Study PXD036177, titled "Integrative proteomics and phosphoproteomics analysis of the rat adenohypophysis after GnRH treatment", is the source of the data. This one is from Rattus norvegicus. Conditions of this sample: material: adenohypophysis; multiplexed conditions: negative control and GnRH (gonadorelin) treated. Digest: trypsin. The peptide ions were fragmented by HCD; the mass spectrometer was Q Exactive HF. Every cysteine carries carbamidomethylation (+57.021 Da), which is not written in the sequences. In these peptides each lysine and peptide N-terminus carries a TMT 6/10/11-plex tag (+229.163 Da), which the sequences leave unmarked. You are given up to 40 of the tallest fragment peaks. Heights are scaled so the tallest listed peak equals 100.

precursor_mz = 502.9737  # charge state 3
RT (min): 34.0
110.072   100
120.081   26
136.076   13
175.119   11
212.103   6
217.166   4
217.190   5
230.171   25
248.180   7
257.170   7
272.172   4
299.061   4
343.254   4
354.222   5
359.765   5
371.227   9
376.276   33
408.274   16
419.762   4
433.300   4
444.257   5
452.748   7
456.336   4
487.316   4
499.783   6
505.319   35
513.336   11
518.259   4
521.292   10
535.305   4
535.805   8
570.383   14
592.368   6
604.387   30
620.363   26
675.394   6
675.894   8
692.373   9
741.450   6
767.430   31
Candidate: unidentified